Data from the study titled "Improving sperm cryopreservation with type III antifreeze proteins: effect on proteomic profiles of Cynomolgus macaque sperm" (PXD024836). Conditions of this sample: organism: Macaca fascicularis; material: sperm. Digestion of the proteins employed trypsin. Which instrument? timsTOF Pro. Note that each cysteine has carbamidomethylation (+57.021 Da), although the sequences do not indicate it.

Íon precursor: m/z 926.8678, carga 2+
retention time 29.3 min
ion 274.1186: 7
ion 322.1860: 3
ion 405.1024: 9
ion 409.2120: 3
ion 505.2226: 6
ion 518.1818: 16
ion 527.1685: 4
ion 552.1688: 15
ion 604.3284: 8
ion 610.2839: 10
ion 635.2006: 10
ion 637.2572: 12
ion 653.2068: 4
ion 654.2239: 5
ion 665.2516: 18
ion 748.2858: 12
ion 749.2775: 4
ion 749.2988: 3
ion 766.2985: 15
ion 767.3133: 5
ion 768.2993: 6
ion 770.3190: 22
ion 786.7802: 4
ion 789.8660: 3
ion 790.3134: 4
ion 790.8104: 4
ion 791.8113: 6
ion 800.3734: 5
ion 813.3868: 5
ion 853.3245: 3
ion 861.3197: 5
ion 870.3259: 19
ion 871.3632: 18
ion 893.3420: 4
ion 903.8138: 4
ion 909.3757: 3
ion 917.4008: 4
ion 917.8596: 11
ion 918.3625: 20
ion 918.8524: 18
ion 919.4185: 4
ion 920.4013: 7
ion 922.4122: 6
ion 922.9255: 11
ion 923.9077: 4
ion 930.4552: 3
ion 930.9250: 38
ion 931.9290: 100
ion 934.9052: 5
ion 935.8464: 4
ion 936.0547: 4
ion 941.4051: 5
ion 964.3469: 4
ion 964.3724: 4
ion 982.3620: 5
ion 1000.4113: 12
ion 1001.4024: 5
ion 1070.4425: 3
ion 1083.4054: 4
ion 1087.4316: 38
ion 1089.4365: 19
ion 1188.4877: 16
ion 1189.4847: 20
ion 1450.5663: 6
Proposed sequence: ICEDFTSETCNSSFR
Estimated confidence: 99%
Mods: only the fixed ones
Chemical formula: C75H113N21O30S2
Calculated monoisotopic mass: 1851.7404 Da
Matched intensity: 50%
Measured neutral mass: 1851.721 Da
Peak identities: b2 274.1186, y2 322.1860, int. CED 405.1024, y3 409.2120, b4 518.1818, int. CEDF 552.1688, y5 610.2839, a5 637.2572, b5 665.2516, b6-H2O 748.2858, b6 766.2985, y6 770.3190, y13(2+) 790.3134, y13(2+) 13C 790.8104, b7 853.3245, y14-H2O(2+) 861.3197, y14(2+) 870.3259, y7 871.3632, p-H2O(2+) 917.8596, p-NH3(2+) 918.3625, b8-H2O 964.3724, b8 982.3620, y8 1000.4113, b9 1083.4054, y9 1087.4316, y10 1188.4877, y10 13C 1189.4847, y12 1450.5663